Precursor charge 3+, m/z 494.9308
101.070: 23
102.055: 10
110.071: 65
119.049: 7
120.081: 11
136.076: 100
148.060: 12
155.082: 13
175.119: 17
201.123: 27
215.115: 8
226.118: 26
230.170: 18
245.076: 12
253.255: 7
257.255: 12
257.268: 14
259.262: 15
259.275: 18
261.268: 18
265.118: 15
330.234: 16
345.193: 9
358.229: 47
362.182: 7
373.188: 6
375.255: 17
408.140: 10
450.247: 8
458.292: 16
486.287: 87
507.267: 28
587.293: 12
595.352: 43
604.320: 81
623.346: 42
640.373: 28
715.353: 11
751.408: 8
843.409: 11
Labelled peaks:
m/z 101.07: imm(Q)
m/z 110.07: imm(H)
m/z 120.08: imm(F)
m/z 155.08: int. PG
m/z 175.12: y1
m/z 215.12: y2-NH3
m/z 226.12: int. QP
m/z 230.17: intact tag
m/z 330.23: a1
m/z 358.23: b1
m/z 362.18: y3-NH3
m/z 373.19: int. PGAF
m/z 450.25: y4
m/z 458.29: a2
m/z 486.29: b2
m/z 507.27: y5
m/z 587.29: y6-NH3
m/z 595.35: a3
m/z 604.32: y6
m/z 623.35: b3
m/z 715.35: y7-NH3
m/z 751.41: b4
m/z 843.41: y8-NH3
Suggested sequence: (+229.16)-QQHQQPGAFGR
How sure: very high
Modifications: a TMT 6/10/11-plex tag on the N-terminus | Molecular formula: C61[13C]4H100N21[15N]O18 | Calculated monoisotopic mass: 1481.7690 Da | Share of listed intensity explained: 65% | Cleavages seen: 8 of 10 | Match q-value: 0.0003 | From protein: Nucleoside diphosphate-linked moiety X motif 6 (MGAL_10B060641, A0A8B6FP01) | Taxon: Mytilus galloprovincialis

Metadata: Sample organism: Mytilus galloprovincialis. Sample conditions: material: oocytes; multiplexed conditions: seawater control, DMSO 1.5 M, ethylene glycol 1.5 M, each cryoprotectant with flash freezing or monitored slow freezing; fraction: 4. The digesting enzyme was trypsin. For these measurements the instrument was LTQ Orbitrap Elite.